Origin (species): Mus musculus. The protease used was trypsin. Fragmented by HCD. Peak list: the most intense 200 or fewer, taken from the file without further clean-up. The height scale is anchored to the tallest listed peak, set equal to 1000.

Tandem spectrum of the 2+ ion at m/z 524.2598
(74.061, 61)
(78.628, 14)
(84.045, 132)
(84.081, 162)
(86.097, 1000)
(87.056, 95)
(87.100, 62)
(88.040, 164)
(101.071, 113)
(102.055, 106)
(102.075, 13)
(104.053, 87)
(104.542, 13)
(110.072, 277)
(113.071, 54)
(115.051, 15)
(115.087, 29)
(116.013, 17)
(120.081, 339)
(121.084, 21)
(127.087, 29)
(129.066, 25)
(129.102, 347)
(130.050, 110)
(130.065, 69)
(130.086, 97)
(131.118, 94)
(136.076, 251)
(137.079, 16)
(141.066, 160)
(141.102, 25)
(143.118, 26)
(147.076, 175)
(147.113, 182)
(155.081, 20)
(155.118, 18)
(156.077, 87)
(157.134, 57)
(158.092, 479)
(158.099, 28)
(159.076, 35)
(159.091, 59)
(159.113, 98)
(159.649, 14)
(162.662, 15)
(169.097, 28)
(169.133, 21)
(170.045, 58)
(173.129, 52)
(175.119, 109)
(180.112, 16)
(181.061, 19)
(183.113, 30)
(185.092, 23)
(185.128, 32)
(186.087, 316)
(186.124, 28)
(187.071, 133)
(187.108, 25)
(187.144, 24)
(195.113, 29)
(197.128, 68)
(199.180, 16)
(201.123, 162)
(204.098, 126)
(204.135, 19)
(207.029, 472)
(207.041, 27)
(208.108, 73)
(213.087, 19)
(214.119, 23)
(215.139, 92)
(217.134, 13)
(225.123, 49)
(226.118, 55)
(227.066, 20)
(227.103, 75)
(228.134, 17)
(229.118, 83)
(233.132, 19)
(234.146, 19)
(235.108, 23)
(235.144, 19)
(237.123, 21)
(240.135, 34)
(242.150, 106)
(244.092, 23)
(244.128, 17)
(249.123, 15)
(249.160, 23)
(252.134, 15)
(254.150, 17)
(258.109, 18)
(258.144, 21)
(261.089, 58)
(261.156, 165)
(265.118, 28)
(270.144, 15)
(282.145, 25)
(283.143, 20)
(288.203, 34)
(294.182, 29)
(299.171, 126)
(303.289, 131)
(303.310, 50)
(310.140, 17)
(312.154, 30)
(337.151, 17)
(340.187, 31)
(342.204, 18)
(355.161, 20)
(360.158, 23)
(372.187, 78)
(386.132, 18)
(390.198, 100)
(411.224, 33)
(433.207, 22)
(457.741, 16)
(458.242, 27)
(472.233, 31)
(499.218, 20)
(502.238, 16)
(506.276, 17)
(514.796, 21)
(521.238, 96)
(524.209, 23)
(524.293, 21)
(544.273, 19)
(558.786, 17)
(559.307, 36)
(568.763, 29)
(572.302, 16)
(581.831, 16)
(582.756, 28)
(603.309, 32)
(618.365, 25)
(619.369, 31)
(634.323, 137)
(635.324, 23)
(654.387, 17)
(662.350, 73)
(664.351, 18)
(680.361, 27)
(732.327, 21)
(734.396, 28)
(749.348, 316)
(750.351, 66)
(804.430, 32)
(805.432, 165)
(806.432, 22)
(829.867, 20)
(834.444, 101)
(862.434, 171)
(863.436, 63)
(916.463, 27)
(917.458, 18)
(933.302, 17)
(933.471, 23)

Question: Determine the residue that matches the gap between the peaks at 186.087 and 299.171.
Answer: The step is 113.084; leucine or isoleucine (L/I) has residue mass 113.084 and matches it.

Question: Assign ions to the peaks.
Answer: E-H2O immonium (84.05) | K-NH3 immonium (84.08) | L/I immonium (86.10) | a1 (87.06) | L/I immonium isotope (87.10) | D immonium (88.04) | E immonium (102.06) | M immonium (104.05) | y1-H2O (129.10) | y1-NH3 (130.09) | y1 (147.11) | a2 (158.09) | b2 (186.09) | y2-NH3 (244.13) | y2 (261.16) | b3-NH3 (282.15) | b3 (299.17) | internal LDL (342.20) | internal DLM (360.16) | y3-H2O (372.19) | y3 (390.20) | y4 (521.24) | y5 (634.32) | y5 isotope (635.32) | y6-NH3 (732.33) | y6 (749.35) | y6 isotope (750.35) | y7 (862.43) | y7 isotope (863.44) | y8 (933.47)

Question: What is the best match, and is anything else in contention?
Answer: NALDLMENK
Reliability: very high, 99%

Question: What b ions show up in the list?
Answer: b2 and b3.

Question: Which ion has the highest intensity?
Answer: m/z 86.097 represents L/I immonium, namely the immonium ion of leucine or isoleucine.

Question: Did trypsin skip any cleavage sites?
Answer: The peptide contains none.